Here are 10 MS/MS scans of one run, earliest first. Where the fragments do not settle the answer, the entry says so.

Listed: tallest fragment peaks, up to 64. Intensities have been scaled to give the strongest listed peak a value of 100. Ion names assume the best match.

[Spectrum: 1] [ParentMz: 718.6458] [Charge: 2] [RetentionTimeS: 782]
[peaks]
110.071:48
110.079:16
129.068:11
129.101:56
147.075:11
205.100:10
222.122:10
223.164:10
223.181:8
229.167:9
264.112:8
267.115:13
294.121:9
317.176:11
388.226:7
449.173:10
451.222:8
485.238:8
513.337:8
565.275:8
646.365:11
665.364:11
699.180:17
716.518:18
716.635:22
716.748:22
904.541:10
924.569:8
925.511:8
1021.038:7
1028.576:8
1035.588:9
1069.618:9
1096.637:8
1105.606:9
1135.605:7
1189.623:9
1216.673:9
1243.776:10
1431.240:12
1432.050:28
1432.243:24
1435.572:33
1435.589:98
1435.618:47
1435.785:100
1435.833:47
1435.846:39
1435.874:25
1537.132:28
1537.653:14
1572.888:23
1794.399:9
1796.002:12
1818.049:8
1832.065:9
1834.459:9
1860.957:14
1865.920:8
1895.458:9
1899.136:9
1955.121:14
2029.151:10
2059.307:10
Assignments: none made
Candidate: no peptide assigned

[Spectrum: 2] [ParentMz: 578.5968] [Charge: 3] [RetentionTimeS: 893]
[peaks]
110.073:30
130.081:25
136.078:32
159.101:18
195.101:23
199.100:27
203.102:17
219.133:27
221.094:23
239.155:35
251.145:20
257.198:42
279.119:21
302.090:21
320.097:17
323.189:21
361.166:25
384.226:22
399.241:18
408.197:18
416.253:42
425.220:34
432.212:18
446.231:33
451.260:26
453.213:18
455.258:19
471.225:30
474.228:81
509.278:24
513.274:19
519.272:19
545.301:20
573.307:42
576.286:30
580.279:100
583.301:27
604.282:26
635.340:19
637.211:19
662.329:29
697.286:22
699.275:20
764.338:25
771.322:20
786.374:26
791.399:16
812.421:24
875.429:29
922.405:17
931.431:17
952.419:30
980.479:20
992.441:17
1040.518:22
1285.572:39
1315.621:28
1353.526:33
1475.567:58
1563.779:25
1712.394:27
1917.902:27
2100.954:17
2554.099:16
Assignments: none made
Candidate: no peptide assigned

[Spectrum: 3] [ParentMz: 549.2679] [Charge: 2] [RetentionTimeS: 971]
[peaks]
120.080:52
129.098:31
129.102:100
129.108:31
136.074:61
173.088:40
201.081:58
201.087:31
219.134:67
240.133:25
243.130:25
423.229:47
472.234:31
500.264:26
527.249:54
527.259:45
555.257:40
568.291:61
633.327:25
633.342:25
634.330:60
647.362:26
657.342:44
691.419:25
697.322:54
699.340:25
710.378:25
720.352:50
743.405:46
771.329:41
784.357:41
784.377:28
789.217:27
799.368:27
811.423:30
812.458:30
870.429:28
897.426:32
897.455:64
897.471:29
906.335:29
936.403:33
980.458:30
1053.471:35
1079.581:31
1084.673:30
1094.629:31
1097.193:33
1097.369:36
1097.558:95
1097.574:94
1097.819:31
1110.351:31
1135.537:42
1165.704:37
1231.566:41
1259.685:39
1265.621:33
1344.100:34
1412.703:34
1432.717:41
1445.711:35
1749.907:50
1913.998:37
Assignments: 120.080 [imm(F)], 201.087 [b2], 568.291 [y4], 697.322 [y5], 784.357 [y6], 897.455 [y7], 980.458 [b8]
Candidate: AELSEFRM[Oxidation]V (confidence 90%)
Mods: oxidation on M8
Monoisotopic mass: 1096.5223 Da
Precursor mass error: -1.0 ppm

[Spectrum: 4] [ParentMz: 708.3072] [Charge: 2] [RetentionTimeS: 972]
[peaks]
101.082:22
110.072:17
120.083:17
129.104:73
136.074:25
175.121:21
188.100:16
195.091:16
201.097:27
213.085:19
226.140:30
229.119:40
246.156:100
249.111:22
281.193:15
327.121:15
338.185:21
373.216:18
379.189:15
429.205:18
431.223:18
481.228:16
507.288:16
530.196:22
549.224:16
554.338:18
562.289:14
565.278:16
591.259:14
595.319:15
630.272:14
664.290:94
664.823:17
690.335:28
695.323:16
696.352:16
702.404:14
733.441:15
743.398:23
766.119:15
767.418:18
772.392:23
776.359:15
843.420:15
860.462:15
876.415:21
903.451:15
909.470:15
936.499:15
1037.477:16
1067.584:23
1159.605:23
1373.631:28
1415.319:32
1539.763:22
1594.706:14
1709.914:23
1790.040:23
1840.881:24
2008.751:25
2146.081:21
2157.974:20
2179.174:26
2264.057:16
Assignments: none made
Candidate: no reliable match

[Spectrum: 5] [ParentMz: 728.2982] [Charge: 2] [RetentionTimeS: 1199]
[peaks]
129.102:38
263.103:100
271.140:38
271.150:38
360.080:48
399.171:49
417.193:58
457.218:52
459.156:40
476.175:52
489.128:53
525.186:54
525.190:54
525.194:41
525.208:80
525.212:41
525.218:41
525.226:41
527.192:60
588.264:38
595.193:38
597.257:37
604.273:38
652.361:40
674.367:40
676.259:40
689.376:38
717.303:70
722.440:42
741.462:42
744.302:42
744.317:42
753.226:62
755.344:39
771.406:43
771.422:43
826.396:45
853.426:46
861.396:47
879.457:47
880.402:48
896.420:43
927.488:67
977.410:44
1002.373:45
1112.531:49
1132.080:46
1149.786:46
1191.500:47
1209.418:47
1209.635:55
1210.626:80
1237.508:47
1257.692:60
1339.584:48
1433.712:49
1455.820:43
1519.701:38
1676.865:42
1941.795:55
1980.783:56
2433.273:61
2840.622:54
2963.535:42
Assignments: none made
Candidate: none found

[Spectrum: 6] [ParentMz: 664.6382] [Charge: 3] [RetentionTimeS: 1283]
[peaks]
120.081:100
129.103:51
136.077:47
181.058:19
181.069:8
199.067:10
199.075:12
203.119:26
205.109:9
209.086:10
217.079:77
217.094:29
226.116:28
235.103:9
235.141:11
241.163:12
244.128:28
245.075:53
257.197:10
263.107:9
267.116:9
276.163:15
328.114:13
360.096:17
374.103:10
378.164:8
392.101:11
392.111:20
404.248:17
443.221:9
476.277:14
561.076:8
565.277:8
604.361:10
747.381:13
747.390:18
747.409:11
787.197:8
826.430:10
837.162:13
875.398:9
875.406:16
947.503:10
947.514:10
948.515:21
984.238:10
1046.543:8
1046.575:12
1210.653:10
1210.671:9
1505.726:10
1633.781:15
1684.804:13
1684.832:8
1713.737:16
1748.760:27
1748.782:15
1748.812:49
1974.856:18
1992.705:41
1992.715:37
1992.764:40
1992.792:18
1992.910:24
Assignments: 120.081 [imm(F)], 136.077 [imm(Y)], 217.079 [a2], 245.075 [b2], 374.103 [int. DEM[Oxidation]-H2O], 378.164 [int. YVD], 392.111 [int. DEM[Oxidation]], 476.277 [y4], 604.361 [y5], 947.503 [y8], 1046.575 [y9]
Candidate: DEDEM[Oxidation]FYVDLDKKETV (confidence 90%)
Mods: oxidation on M5
Monoisotopic mass: 1990.8718 Da
Precursor mass error: +10.5 ppm

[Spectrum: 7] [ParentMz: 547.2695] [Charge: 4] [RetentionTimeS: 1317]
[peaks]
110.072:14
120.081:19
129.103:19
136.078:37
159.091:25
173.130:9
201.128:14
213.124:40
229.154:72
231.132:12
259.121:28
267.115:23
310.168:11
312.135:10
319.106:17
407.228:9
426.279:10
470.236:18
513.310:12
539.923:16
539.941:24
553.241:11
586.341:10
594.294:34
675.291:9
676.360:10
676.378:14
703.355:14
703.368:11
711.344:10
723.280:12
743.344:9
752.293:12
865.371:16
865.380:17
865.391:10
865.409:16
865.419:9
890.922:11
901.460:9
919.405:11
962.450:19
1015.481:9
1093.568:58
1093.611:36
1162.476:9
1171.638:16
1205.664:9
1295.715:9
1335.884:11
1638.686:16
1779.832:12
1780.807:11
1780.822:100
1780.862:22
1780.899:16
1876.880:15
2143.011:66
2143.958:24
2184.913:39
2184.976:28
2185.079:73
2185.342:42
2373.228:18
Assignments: none made
Candidate: unknown

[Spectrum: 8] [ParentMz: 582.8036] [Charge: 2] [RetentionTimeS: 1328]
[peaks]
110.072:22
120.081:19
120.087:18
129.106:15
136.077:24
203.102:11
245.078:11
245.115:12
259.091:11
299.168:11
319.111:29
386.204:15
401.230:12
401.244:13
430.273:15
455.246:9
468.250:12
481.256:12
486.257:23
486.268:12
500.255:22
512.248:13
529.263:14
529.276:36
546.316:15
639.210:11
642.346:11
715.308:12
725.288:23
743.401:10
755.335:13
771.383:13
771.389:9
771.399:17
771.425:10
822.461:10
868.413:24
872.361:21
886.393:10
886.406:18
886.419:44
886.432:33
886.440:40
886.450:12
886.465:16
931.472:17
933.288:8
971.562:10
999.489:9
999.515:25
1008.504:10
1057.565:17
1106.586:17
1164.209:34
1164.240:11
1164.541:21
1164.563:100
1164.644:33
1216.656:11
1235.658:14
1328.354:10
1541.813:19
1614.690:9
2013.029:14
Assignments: 120.081 [imm(F)], 386.204 [b6^2], 500.255 [b8^2], 512.248 [b4-NH3], 529.276 [b4], 642.346 [b5], 771.399 [b6], 868.413 [b7-H2O], 886.432 [b7], 999.515 [b8], 1008.504 [y8]
Candidate: REKDLEDLF (confidence 90%)
Mods: none
Monoisotopic mass: 1163.5823 Da
Precursor mass error: +8.9 ppm

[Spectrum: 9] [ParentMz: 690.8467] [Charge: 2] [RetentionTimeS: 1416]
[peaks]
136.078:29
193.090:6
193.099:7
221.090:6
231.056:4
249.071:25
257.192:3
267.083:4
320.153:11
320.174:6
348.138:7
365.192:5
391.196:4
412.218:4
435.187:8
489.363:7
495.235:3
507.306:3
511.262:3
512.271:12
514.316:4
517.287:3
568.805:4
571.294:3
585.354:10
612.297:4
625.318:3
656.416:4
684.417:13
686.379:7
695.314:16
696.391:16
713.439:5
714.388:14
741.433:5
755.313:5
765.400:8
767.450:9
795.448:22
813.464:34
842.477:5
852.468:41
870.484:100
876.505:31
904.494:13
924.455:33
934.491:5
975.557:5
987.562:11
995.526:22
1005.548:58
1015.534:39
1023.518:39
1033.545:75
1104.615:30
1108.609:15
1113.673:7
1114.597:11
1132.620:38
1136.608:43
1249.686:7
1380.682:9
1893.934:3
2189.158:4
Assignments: 136.078 [imm(Y)], 193.099 [int. GY-CO], 221.090 [int. GY], 249.071 [y2], 348.138 [y3], 365.192 [b3-H2O], 391.196 [int. AVGY], 435.187 [int. GYVD], 512.271 [b4-H2O], 514.316 [int. PRFI], 517.287 [b9^2], 585.354 [int. PRFIA], 684.417 [int. PRFIAV], 696.391 [b6-H2O], 714.388 [b6], 795.448 [b7-H2O], 813.464 [b7], 852.468 [b8-H2O], 870.484 [b8], 1005.548 [a9], 1015.534 [b9-H2O], 1033.545 [b9], 1104.615 [a10], 1114.597 [b10-H2O], 1132.620 [b10], 1380.682 [p]
Candidate: EPRFIAVGYVDD (confidence 90%)
Mods: none
Monoisotopic mass: 1379.6721 Da
Precursor mass error: +4.9 ppm

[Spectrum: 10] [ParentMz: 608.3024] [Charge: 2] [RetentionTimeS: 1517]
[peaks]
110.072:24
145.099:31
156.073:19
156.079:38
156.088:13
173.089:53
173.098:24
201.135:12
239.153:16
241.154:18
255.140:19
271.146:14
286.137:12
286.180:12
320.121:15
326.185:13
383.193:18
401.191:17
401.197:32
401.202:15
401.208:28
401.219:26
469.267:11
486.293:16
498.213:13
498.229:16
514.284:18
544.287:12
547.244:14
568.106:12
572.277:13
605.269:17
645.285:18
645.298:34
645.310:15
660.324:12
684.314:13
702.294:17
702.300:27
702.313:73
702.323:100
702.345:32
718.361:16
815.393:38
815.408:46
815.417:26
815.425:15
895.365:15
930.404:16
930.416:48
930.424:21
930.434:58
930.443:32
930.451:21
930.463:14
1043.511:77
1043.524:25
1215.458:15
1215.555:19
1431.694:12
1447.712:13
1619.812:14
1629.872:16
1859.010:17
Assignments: 110.072 [imm(H)], 145.099 [a2], 156.079 [y1], 173.089 [b2], 286.180 [b3], 326.185 [y3], 383.193 [b4-H2O], 401.202 [b4], 486.293 [a5], 498.229 [y5], 514.284 [b5], 645.298 [y6], 684.314 [y7-H2O], 702.323 [y7], 815.408 [y8], 930.434 [y9], 1043.511 [y10]
Candidate: TALDLGFGDAVH (confidence 99%)
Mods: none
Monoisotopic mass: 1214.5932 Da
Precursor mass error: -2.4 ppm

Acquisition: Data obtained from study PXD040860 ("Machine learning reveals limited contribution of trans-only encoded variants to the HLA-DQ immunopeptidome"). The sample under study is from Homo sapiens. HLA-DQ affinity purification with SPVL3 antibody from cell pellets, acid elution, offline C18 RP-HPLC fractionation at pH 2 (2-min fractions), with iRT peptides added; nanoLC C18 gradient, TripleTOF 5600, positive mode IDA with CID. Sample conditions: run type: fraction series; strain: IHW09084; material: HLA-homozygous B lymphoblastoid cells; medium: RPMI with 15% fetal bovine serum and sodium pyruvate; extract: HLA-DQ-bound peptides (SPVL3 antibody affinity eluate); fraction: RP-HPLC fraction 22. There was no protease digestion in this experiment. The instrument in this experiment was TripleTOF 5600.